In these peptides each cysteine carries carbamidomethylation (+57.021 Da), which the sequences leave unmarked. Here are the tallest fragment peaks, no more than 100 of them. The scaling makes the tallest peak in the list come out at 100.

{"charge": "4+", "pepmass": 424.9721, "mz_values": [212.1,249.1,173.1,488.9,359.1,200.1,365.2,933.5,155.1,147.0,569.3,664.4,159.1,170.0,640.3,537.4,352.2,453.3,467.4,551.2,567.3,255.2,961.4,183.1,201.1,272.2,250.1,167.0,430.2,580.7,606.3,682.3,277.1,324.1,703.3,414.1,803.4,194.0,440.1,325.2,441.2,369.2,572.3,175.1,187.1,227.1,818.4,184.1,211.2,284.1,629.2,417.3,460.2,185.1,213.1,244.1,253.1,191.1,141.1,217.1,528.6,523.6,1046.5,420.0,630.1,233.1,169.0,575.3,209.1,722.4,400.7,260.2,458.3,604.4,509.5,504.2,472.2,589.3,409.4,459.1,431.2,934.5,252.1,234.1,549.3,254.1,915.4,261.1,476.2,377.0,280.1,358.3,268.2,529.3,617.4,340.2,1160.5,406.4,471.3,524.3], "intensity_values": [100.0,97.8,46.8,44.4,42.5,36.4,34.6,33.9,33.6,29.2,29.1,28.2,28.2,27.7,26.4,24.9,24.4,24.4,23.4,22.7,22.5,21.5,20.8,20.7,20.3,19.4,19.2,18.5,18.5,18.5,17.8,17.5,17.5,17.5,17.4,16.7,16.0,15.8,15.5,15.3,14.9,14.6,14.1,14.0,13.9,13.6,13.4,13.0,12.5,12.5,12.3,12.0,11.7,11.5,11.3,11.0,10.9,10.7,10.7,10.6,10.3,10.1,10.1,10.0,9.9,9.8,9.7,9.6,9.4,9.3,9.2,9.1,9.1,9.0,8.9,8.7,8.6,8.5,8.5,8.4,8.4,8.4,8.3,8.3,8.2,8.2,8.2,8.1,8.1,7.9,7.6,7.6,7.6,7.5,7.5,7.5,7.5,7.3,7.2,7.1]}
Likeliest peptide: YLYPNIDK[+8.0142]DHAFGK[+8.0142], 0.99
Calculated monoisotopic mass: 1695.8592 Da
Matched intensity: 28%
Protein match: Signal transducer and activator of transcription 1-alpha/beta (STAT1, P42224)
Location: 666-679
Taxon: Homo sapiens
Observed mass: 1695.859 Da
Order not shown by the fragments: Y1-L2
Fragment ions:
mz,ion
155.1,y_1
212.1,y_2
249.1,a_2
277.1,b_2
359.1,y_3
430.2,y_4
467.4,y_8^2+
549.3,y_5-H2O
567.3,y_5
580.7,y_10^2+
629.2,y_11^2+
682.3,y_6
818.4,y_7
933.5,y_8
934.5,y_8 iso1
1046.5,y_9
1160.5,y_10

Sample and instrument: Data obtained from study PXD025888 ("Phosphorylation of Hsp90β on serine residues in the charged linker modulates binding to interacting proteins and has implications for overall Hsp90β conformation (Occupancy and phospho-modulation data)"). Source species: Homo sapiens. Data acquired on Orbitrap Fusion. Fragment tolerance: 0.5 m/z.